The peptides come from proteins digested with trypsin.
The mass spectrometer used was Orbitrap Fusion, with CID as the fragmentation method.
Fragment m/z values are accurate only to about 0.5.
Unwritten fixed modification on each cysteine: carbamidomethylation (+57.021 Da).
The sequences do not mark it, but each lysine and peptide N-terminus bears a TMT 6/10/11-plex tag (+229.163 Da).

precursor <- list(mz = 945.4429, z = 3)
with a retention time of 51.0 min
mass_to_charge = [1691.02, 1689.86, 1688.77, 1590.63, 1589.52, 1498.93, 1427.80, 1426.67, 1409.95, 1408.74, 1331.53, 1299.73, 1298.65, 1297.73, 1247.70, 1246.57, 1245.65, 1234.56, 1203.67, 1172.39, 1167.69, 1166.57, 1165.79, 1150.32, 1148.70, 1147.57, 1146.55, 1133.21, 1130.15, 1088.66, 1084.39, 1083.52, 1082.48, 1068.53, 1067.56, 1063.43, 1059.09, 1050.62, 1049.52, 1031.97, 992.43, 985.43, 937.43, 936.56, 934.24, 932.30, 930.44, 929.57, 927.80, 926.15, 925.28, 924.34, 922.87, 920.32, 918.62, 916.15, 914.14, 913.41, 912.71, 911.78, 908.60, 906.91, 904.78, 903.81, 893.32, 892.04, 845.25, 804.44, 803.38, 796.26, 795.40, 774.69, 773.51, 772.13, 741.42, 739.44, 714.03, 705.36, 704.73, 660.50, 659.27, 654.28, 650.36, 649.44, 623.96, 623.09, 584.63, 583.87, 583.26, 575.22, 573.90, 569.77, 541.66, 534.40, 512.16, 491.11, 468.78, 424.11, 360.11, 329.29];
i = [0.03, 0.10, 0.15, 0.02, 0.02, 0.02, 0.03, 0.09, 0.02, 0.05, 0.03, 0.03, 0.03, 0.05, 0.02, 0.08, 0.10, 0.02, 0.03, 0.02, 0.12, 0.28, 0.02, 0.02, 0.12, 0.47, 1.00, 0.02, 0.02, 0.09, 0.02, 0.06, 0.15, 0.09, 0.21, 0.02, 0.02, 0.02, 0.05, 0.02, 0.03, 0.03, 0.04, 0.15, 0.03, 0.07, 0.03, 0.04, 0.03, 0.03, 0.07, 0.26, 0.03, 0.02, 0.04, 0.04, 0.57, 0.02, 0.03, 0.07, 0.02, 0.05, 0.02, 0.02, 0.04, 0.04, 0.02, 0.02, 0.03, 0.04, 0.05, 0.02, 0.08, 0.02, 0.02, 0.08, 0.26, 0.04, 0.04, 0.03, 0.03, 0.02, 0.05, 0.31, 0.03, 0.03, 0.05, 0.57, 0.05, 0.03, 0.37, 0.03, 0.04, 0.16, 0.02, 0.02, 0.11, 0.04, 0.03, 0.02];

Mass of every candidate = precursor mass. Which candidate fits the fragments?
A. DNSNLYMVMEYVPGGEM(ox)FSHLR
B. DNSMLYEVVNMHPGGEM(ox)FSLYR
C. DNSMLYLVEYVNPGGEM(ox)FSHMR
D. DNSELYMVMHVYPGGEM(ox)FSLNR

A: DNSNLYMVMEYVPGGEM(ox)FSHLR. Matched b and y ions: 19 for A, 6 for B, 4 for C and 5 for D.

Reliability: secure, 99%
Ion assignments:
534.40  b7++
573.90  y10++
583.87  b8++
649.44  b9++
714.03  b10++
773.51  b5
774.69  b5 isotope
795.40  b11++
936.56  b6
937.43  b6 isotope
992.43  y8
1067.56  b7
1068.53  b7 isotope
1088.66  b17++
1146.55  y10
1147.57  y10 isotope
1166.57  b8
1167.69  b8 isotope
1245.65  y11
1246.57  y11 isotope
1297.73  b9
1298.65  b9 isotope
1408.74  y12
1426.67  b10
1427.80  b10 isotope
1688.77  b12
1689.86  b12 isotope